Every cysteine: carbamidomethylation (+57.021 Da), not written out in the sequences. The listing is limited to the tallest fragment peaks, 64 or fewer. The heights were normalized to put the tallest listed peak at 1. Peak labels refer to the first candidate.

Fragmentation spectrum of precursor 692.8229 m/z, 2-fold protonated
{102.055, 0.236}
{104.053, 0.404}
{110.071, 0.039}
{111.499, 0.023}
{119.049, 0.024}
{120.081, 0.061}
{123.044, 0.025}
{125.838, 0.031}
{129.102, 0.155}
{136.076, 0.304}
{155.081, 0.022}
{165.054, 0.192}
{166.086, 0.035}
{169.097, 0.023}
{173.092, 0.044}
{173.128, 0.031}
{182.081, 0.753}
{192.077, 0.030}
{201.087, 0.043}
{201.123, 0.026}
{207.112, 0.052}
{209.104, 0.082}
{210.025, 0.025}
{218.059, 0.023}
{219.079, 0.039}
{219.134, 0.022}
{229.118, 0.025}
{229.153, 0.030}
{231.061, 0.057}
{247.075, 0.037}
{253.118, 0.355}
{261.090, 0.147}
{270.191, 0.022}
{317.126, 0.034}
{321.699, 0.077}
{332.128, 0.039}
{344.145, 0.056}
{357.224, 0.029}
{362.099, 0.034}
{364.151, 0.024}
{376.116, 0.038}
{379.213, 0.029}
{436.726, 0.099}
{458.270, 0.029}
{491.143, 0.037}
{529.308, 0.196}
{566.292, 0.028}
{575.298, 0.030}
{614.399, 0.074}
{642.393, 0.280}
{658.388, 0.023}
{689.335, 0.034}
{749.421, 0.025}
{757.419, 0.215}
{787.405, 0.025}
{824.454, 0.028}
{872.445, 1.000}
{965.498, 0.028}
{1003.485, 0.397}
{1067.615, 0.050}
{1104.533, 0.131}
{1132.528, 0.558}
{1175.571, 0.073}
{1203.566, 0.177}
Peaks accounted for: [(102.055, "imm E"), (104.053, "imm M"), (136.076, "imm Y"), (155.081, "int. TA-H2O"), (173.092, "int. TA"), (173.128, "int. IS-CO"), (182.081, "y1"), (201.087, "int. EA"), (201.123, "int. IS"), (219.079, "int. DM-CO"), (229.118, "int. ID"), (231.061, "int. DD"), (247.075, "int. DM"), (253.118, "y2"), (261.090, "int. ME"), (270.191, "b2"), (321.699, "b6++"), (332.128, "int. MEA"), (344.145, "int. IDD"), (357.224, "b3"), (362.099, "int. DDM"), (364.151, "y3-H2O"), (376.116, "int. DME"), (379.213, "b7++"), (436.726, "b8++"), (458.270, "b4"), (491.143, "int. DDME"), (529.308, "b5"), (614.399, "a6"), (642.393, "b6"), (757.419, "b7"), (872.445, "b8"), (1003.485, "b9"), (1104.533, "a10"), (1132.528, "b10"), (1175.571, "a11"), (1203.566, "b11")]
First choice: RISTAIDDMEAY, probability 99%
Modified residues: none; Formula: C58H93N15O22S; Theoretical neutral mass: 1383.6340 Da; Matched intensity: 84%; Taxon: Homo sapiens; Order not fixed by the main ion series: R1-I2

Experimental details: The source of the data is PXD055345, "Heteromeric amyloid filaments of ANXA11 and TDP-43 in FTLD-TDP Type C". The sample derives from Homo sapiens. The peptides come from proteins digested with chymotrypsin. The fragmentation method was HCD, and the measurements were made on Q Exactive Plus.